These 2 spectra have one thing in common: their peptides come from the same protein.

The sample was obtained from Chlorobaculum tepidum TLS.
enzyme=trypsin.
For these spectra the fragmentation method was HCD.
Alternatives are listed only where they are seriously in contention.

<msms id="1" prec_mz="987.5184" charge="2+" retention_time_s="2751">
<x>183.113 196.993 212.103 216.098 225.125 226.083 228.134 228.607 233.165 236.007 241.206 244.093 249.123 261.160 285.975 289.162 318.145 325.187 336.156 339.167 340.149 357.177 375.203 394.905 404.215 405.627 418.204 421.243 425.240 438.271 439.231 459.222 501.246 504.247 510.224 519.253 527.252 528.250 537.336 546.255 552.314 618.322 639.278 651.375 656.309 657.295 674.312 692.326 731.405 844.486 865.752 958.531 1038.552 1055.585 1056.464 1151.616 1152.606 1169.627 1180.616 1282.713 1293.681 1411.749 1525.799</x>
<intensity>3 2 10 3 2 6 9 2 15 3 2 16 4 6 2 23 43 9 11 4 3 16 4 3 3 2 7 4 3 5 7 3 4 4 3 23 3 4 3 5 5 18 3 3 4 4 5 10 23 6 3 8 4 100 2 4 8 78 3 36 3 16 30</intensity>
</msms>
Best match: STFINEINPNIIVTEGGR
Estimated probability: 99%
Assignments:
212.103  internal NP
216.098  internal NE-CO
226.083  internal NE-H2O
228.134  internal IN
233.165  internal FI-CO
244.093  internal NE
249.123  internal TF
261.160  internal FI
289.162  y3
318.145  b3-H2O
325.187  internal INP
336.156  b3
339.167  internal INE-H2O
357.177  internal INE
375.203  internal FIN
418.204  y4
438.271  internal PNII
439.231  internal INPN
501.246  y5-H2O
504.247  internal FINE
519.253  y5
537.336  internal PNIIV
546.255  b5-NH3
618.322  y6
674.312  b6-H2O
692.326  b6
731.405  y7
844.486  y8
958.531  y9
1038.552  y10-NH3
1055.585  y10
1151.616  y11-H2O
1152.606  y11-NH3
1169.627  y11
1282.713  y12
1411.749  y13
1525.799  y14

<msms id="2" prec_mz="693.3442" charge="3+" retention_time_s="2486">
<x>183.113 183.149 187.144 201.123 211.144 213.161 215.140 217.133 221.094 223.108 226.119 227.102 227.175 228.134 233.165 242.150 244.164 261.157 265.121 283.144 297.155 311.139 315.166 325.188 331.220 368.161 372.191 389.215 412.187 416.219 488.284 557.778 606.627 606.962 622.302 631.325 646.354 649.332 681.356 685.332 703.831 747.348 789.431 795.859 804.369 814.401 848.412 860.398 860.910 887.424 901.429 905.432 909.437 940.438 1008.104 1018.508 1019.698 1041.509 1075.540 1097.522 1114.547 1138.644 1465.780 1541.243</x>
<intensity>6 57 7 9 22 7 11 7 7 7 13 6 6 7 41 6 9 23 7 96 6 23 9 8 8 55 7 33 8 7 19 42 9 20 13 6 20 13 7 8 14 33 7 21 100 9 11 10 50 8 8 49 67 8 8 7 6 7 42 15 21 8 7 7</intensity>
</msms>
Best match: LFPLNSYEPGELEEERR
Estimated probability: 99%
Assignments:
233.165  a2
261.157  b2
297.155  internal LNS-H2O
315.166  internal LNS
325.188  internal PLN
331.220  y2
416.219  y6^2+
557.778  y9^2+
606.627  y15^3+
606.962  y15^3+ isotope
622.302  y10^2+
703.831  y11^2+
747.348  y12^2+
795.859  y13-NH3^2+
804.369  y13^2+
814.401  y6-NH3
860.910  y14^2+
909.437  y15^2+
1097.522  y9-NH3
1114.547  y9

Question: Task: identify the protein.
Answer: DNA 3'-5' helicase (uvrD, Q8KFI3).

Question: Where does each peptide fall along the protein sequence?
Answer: LFPLNSYEPGELEEERR (588-604), STFINEINPNIIVTEGGR (637-654).

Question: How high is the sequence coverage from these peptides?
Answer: They cover 5% of the protein, 35 of its 759 residues.